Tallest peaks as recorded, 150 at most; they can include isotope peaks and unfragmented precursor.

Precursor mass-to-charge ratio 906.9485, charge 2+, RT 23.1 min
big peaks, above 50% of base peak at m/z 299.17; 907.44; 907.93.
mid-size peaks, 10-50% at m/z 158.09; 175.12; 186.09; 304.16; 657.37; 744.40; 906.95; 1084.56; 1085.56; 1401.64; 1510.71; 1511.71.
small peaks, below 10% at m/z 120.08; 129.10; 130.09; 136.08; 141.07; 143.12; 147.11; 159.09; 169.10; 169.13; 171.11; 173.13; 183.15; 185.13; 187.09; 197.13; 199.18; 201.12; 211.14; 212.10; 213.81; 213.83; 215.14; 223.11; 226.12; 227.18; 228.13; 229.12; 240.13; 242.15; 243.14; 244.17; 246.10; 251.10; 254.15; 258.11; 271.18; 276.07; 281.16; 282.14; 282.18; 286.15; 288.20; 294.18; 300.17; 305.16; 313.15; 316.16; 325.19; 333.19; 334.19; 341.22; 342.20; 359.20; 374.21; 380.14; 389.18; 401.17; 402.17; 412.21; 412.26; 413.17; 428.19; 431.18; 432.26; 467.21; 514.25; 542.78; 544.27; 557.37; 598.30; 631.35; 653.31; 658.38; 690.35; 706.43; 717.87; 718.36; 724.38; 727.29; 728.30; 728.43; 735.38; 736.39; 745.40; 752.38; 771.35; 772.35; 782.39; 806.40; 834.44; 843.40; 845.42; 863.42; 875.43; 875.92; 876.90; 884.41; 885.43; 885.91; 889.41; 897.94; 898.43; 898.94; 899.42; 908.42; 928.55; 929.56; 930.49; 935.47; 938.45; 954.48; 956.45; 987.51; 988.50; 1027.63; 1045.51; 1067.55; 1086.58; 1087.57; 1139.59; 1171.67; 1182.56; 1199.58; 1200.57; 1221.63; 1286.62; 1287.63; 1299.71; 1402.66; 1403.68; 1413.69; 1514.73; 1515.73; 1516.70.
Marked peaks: 147.11 y1 | 333.19 y2 | 432.26 y3 | 657.37 y5 | 744.40 y6 | 930.49 y7 | 987.51 y8 | 1084.56 y9 | 542.78 y9^2 | 1199.58 y10 | 1286.62 y11 | 1401.64 y12 | 1514.73 y13 | 186.09 b2 | 299.17 b3 | 129.10 y1-18 | 130.09 y1-17 | 1182.56 y10-17 | 281.16 b3-18 | 282.14 b3-17 | 158.09 a2 | 271.18 a3 | 897.94 precursor-18^2 | 898.43 precursor-17^2 | 906.95 precursor^2 | 185.13 int(AI) | 199.18 int(II-28) | 201.12 int(ID-28) | 226.12 int(PQ) | 227.18 int(II) | 228.13 int(QV) | 229.12 int(ID) | 313.15 int(SPQ) | 325.19 int(PQV) | 342.20 int(IID) | 428.19 int(PGWS) | 431.18 int(IDSD) | 653.31 int(PGWSPQ) | 159.09 imm(W) | 187.09 b2 13C | 300.17 b3 13C | 334.19 y2 13C | 658.38 y5 13C | 745.40 y6 13C | 898.94 precursor-17^2 13C | 1085.56 y9 13C | 1287.63 y11 13C | 1515.73 y13 13C
Rank 1: NAIIDSDPGWSPQVWK
ID confidence: secure
Also possible: -
Formula: C83H121N21O25
Monoisotopic mass: 1811.8842 Da
Error: -1.0 ppm
Neutral mass: 1811.882 Da

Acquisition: Proteins were subjected to digestion with trypsin. Acquisition: HCD on Q Exactive HF.